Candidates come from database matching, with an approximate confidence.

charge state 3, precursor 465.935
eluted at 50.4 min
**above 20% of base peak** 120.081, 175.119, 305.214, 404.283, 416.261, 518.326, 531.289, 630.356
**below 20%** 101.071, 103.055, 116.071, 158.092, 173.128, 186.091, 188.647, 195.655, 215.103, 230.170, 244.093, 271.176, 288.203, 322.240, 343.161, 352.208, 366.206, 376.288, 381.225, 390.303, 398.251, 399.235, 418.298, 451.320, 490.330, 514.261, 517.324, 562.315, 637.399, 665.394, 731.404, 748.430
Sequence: (+304.21)-VNFTVDQIR (prob. 0.99)
Elemental formula: C56[13C]7H103N15[15N]2O18; Monoisotopic mass: 1394.7843 Da; Matched intensity: 86%; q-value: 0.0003; Organism: Homo sapiens; Residues whose order the peaks leave open: none
Annotated peaks:
| m/z | ion |
|---|---|
| 175.119 | y1 |
| 288.203 | y2 |
| 416.261 | y3 |
| 531.289 | y4 |
| 630.356 | y5 |
| 731.404 | y6 |
| 366.206 | y6++ |
| 404.283 | b1 |
| 518.326 | b2 |
| 665.394 | b3 |
| 158.092 | y1-NH3 |
| 271.176 | y2-NH3 |
| 398.251 | y3-H2O |
| 399.235 | y3-NH3 |
| 514.261 | y4-NH3 |
| 748.430 | b4-H2O |
| 376.288 | a1 |
| 490.330 | a2 |
| 637.399 | a3 |
| 215.103 | internal VD |
| 244.093 | internal DQ |
| 343.161 | internal VDQ |
| 101.071 | Q immonium |
| 120.081 | F immonium |
| 305.214 | cleaved tag |

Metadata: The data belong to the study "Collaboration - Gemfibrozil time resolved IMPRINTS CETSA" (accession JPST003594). Species sampled: Homo sapiens. Sample details: strain: PC3; fraction: 12. Peptides were generated by digestion with trypsin. The instrument was Q Exactive, and the fragmentation method was HCD.